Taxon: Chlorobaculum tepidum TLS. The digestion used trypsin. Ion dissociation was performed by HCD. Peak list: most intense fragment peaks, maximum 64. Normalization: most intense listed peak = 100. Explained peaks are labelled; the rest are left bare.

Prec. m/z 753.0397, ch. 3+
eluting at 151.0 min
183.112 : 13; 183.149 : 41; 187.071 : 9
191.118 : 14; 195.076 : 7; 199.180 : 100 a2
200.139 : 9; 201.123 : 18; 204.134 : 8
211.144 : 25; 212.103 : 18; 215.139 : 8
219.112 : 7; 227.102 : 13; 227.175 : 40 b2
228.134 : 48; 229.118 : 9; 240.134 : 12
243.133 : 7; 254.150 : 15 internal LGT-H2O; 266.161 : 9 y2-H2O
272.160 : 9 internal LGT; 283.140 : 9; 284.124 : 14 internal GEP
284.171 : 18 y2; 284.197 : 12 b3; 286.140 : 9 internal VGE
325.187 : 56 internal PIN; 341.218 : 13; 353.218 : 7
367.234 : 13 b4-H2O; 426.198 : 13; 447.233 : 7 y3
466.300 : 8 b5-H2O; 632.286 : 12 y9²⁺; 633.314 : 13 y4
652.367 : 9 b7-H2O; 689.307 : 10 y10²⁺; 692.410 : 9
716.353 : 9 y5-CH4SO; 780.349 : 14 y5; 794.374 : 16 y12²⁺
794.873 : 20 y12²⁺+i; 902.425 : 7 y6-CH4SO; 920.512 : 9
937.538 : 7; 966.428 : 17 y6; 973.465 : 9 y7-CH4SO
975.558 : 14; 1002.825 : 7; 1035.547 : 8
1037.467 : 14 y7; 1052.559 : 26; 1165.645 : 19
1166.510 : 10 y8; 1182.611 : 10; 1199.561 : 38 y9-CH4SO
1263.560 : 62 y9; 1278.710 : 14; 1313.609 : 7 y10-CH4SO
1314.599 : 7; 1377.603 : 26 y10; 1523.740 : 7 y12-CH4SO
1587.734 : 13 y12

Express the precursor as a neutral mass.
Taking the proton mass 1.00728 off the m/z and then multiplying by 3 gives 2256.097 Da.

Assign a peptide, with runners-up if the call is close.
LLGTVGEPINPEAWM[Oxidation]WYHK
P(correct): 99%
Another precursor seems to contribute: INLIDYNSIVTLK (2+), giving b2 = 228.134; b3 = 341.218; y8 = 937.538; y9 = 1052.559; y10 = 1165.645